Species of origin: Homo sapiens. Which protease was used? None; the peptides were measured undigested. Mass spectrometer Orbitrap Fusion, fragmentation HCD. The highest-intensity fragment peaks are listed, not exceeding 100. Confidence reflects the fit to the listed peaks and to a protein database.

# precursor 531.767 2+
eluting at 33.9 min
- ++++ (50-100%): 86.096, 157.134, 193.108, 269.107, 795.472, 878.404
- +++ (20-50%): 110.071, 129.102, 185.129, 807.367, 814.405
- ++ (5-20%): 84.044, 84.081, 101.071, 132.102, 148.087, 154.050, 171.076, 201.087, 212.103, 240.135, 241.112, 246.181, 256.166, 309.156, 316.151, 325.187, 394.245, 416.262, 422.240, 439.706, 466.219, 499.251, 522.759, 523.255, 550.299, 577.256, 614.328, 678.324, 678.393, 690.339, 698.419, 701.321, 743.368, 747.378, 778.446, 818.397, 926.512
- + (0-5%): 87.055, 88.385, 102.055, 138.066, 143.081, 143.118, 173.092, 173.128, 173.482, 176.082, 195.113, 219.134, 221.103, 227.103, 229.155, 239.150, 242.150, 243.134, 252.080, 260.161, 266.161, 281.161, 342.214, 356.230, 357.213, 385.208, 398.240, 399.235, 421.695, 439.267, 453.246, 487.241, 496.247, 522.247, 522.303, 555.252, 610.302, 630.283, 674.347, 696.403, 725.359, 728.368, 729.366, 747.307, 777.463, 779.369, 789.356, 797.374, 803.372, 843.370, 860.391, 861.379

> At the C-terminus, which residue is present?
Leucine or isoleucine (L/I).

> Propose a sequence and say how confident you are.
ALAEM(ox)DRQL, 0.99

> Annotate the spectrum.
- 132.10: y1+
- 260.16: y2+
- 416.26: y3+
- 678.32: y5+
- 807.37: y6+
- 878.40: y7+
- 439.71: y7++
- 496.25: y8++
- 185.13: b2+
- 256.17: b3+
- 385.21: b4+
- 803.37: b7+
- 466.22: b8++
- 242.15: y2-H2O+
- 243.13: y2-NH3+
- 399.24: y3-NH3+
- 614.33: y5-CH4SO+
- 743.37: y6-CH4SO+
- 789.36: y6-H2O+
- 814.41: y7-CH4SO+
- 860.39: y7-H2O+
- 861.38: y7-NH3+
- 487.24: y8-H2O++
- 157.13: a2+
- 357.21: a4+
- 522.76: precursor-H2O++
- 523.26: precursor-NH3++
- 84.04: imm. E-H2O
- 86.10: imm. L/I
- 101.07: imm. Q
- 102.06: imm. E
Probable co-eluting peptide: HMPPNLQKV, 2+, precursor 532.29. Ions: y2+ 246.18, b2+ 269.11, b5+ 577.26, b6+ 690.34, y6+ 698.42, y7+ 795.47, b7+ 818.40, y8+ 926.51